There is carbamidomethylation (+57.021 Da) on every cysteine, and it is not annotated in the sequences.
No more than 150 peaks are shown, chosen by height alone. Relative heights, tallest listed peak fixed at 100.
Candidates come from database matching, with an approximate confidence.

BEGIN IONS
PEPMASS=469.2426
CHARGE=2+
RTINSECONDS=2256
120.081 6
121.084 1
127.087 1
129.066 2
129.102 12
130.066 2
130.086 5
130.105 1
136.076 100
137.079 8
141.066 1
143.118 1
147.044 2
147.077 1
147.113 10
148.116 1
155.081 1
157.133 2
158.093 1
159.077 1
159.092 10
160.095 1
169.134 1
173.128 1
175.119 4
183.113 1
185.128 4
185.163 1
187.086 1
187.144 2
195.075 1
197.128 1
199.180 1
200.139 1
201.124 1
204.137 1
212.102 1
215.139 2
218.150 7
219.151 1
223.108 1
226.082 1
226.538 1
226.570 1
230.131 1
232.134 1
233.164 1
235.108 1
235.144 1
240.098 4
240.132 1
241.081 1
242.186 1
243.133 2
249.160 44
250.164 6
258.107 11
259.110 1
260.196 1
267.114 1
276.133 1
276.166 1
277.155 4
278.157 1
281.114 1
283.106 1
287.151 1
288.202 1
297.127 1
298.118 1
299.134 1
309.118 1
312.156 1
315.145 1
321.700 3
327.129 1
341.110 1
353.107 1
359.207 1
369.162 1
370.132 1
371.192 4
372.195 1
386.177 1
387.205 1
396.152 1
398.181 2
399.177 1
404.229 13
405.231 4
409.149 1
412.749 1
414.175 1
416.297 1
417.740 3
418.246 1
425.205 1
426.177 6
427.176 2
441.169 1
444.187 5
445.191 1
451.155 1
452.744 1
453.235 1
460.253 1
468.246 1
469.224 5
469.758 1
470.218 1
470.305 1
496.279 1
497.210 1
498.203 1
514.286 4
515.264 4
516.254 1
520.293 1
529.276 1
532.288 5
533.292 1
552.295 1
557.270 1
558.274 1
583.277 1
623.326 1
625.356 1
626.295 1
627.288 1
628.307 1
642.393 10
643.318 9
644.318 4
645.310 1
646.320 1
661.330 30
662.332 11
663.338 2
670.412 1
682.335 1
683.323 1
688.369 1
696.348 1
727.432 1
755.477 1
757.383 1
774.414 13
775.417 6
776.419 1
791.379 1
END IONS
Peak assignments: 147.11: y1 +K; 218.15: y2 +A; 404.23: y3 +W; 532.29: y4 +Q; 661.33: y5 +E; 774.41: y6 +I; 277.16: b2 +YI; 791.38: b6; 129.10: y1-H2O; 130.09: y1-NH3; 200.14: y2-H2O; 201.12: y2-NH3; 387.21: y3-NH3; 515.26: y4-NH3; 643.32: y5-H2O; 757.38: y6-NH3; 249.16: a2; 215.14: int(IE-CO); 240.10: int(EQ-H2O); 243.13: int(IE); 258.11: int(EQ); 287.15: int(QW-CO); 315.15: int(QW); 371.19: int(IEQ); 426.18: int(EQW-H2O); 444.19: int(EQW); 557.27: int(IEQW); 136.08: immonium Y; 159.09: immonium W; 130.11: y1-H2O M+1; 137.08: immonium Y M+1; 148.12: y1 M+1; 160.10: immonium W M+1; 219.15: y2 M+1; 250.16: a2 M+1; 259.11: int(EQ) M+1; 278.16: b2 M+1; 372.20: int(IEQ) M+1; 405.23: y3 M+1; 445.19: int(EQW) M+1; 533.29: y4 M+1; 558.27: int(IEQW) M+1; 644.32: y5-H2O M+1; 662.33: y5 M+1; 663.34: y5 M+2; 775.42: y6 M+1; 776.42: y6 M+2
Proposed peptides:
* YIEQWAK: 0.99
Chemical formula: C45H64N10O12 | Error: +0.1 ppm | Share of listed intensity explained: 75% | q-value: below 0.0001 | Protein match: ABC-type dipeptide transport system, periplasmic component (Ferpe_1462, H9UDD8) | Location: 458-464 | Observed mass: 936.471 Da | Termini: one end was not made by the enzyme

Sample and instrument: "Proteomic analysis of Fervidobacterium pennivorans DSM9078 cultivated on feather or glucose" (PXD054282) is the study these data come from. Organism(s): Fervidobacterium pennivorans DSM 9078. Recorded for this sample: strain: DSM 9078; genome: CP003260. Enzyme used for proteolysis: trypsin. MS used: Orbitrap Exploris 480.